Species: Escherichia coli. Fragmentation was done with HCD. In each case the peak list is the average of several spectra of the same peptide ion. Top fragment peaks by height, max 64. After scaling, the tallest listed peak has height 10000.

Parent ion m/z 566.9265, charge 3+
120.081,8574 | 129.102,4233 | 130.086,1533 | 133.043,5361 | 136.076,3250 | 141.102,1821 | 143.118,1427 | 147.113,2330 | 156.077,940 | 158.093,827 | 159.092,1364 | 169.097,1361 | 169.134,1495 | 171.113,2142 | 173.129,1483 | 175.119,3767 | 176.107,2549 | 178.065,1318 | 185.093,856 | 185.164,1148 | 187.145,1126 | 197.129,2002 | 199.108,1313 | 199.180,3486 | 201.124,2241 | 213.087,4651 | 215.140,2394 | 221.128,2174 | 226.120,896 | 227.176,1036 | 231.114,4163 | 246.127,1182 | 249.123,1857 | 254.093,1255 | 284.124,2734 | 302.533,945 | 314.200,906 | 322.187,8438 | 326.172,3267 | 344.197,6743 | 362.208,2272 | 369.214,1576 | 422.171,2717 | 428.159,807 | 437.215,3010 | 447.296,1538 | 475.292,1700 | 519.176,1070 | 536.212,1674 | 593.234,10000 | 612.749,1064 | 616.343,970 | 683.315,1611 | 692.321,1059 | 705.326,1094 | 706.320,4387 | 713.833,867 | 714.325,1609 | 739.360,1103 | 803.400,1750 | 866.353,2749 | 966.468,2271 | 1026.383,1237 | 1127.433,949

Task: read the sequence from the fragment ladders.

The neutral mass of the precursor (m/z 566.9265, 3+) is 1697.758 Da.

y series read C-terminus first; origin at water plus a proton (19.018):
y1 147.113: +128.095 = K
y? 422.171: +275.058 = a gap (residues unknown)
y? 536.212: +114.041 = N
y? 593.234: +57.022 = G
y? 706.320: +113.086 = L/I
y? 866.353: +160.033 = possibly C + G
y? 1026.383: +160.030 = possibly C + G
y? 1127.433: +101.050 = T
Intact peptide (MH+) less the final y ion: 571.33 = a gap (residues unknown)

b series from the N-terminal end, starting value H+ (1.007):
b2 249.123: +248.116 = possibly F + T
b3 362.208: +113.085 = L/I
b4 475.292: +113.084 = L/I

Joining the ladders at b 475.292 and y 1127.433: 97.05 = P

Result: [248.116 Da]LLPT[160.030 Da][160.033 Da]LGN[275.058 Da]K, incomplete where a mass is shown. L = Leu or Ile.

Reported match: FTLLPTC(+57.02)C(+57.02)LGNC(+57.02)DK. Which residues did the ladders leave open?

248.116: FT, 248.116 by calculation
160.030: C(+57.02), 160.031 by calculation
160.033: C(+57.02), 160.031 by calculation
275.058: C(+57.02)D, 275.058 by calculation
Total: 1697.758 Da calculated, 1697.758 Da from the precursor.

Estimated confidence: very high
Peak assignments:
120.081 imm. F
129.102 y1-H2O
130.086 y1-NH3
133.043 imm. C(cam)
147.113 y1
221.128 a2
231.114 b2-H2O
249.123 b2
344.197 b3-H2O
362.208 b3
422.171 y3
447.296 a4
475.292 b4
519.176 int(PTC(+57.02)C(+57.02))
536.212 y4
593.234 y5
612.749 y10++
706.320 y6
866.353 y7
1026.383 y8
1127.433 y9